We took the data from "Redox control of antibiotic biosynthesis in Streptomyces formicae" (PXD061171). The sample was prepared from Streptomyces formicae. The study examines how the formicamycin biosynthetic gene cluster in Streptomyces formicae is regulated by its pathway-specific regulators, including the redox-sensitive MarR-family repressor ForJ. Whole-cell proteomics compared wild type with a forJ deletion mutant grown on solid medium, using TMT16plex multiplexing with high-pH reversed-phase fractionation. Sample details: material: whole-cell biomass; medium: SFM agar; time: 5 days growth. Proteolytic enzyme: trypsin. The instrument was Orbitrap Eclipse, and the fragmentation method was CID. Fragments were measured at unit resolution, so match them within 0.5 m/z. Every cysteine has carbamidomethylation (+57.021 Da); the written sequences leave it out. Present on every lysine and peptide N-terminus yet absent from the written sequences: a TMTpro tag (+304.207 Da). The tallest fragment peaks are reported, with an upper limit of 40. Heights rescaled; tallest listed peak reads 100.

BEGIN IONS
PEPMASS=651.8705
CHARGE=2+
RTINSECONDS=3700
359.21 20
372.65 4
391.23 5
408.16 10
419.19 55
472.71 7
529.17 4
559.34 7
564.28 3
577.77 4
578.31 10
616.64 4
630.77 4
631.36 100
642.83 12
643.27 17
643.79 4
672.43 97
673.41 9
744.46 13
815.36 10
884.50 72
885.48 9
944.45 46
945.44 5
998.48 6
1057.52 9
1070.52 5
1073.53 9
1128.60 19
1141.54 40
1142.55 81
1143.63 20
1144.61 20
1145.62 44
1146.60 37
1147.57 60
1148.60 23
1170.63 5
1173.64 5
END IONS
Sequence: NPDIAELAR
Est. probability: 0.99
Could also be: nothing close
PTMs: only the fixed ones
Chemical formula: C50[13C]7H96N14[15N]2O18
Calculated monoisotopic mass: 1301.7264 Da
Precursor error: +0.0 ppm
Share of listed intensity explained: 53%
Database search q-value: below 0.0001
Source protein: Argininosuccinate lyase (argH, A0A291Q4E4)
Position in protein: 294-302
Order not fixed by the main ion series: P2-D3
Interpreted peaks:
* 631.36 = b3
* 672.43 = y6
* 884.50 = y8
* 419.19 = b1
* 944.45 = b6
* 359.21 = y3
* 1128.60 = b8
* 744.46 = b4
* 642.83 = p-H2O²⁺
* 815.36 = b5
* 1057.52 = b7
* 673.41 = y6 isotope
* 885.48 = y8 isotope
* 559.34 = y5
* 391.23 = a1
* 945.44 = b6 isotope